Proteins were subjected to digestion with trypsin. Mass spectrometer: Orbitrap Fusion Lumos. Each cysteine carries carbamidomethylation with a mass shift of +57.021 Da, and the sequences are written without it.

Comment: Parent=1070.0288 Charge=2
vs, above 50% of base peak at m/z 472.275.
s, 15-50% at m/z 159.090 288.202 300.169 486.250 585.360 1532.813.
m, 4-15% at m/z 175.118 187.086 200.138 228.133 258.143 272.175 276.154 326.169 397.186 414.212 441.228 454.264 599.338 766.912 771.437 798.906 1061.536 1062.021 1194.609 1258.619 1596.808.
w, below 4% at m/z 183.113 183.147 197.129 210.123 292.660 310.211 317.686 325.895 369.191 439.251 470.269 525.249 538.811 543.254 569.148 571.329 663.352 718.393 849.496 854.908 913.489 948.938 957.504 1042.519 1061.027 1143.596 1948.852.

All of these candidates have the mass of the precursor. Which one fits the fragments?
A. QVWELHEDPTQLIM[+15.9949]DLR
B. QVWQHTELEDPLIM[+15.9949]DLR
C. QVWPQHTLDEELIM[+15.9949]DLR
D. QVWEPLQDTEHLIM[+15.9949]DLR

D
Looking at matched b and y ions, we get 8 for A, 5 for B, 5 for C and 12 for D.

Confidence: very high
Annotated peaks: 175.118 = y1, 288.202 = y2, 663.352 = y5, 913.489 = y7, 1042.519 = y8, 1143.596 = y9, 1258.619 = y10, 1596.808 = y13, 798.906 = y13^2+, 228.133 = b2, 414.212 = b3, 543.254 = b4, 849.496 = y7-64, 1194.609 = y10-64, 854.908 = y14-17^2+, 210.123 = b2-18, 397.186 = b3-17, 525.249 = b4-18, 200.138 = a2, 1061.027 = prec-18^2+, 1061.536 = prec-17^2+, 159.090 = immonium W